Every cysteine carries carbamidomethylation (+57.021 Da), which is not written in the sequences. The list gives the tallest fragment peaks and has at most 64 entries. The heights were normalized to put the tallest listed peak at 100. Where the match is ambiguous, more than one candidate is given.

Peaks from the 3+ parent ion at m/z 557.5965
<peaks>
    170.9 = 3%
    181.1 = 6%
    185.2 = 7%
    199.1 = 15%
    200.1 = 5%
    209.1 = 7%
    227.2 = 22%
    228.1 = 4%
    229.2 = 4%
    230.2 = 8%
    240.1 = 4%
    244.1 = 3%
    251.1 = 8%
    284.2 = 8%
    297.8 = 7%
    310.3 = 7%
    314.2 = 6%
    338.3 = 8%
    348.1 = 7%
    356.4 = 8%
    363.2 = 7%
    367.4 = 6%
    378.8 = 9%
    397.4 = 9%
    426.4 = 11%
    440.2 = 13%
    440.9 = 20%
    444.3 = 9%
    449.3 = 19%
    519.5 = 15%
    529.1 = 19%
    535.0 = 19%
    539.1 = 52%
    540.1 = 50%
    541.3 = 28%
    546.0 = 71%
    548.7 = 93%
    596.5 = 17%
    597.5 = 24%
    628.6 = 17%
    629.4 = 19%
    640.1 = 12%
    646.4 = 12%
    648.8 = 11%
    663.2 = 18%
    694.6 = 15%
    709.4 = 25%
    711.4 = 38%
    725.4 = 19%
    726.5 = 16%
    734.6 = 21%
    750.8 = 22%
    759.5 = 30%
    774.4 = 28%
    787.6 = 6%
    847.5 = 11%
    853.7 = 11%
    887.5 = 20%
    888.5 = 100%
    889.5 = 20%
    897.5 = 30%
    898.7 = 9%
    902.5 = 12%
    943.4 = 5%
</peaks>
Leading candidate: ANEDESQWNSLLEK(+8), likely, 75%
What each peak is:
- 284.2: y2
- 397.4: y3
- 597.5: y5
- 711.4: y6
- 356.4: y6++
- 897.5: y7
- 449.3: y7++
- 646.4: b6
- 774.4: b7
- 694.6: b12++
- 378.8: b7-H2O++
- 943.4: b8-NH3
- 898.7: y7 isotope

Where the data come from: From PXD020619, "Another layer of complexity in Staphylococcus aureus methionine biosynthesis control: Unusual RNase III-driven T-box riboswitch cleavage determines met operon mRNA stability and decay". The sample was taken from Staphylococcus aureus subsp. aureus str. Newman. Sample details: strain: Newman; material: cells; medium: chemically defined medium without methionine; treatment: methionine addition after methionine deprivation; dose: 10 mM methionine. Enzyme used for proteolysis: trypsin. Expect fragment mass errors of up to 0.5 m/z.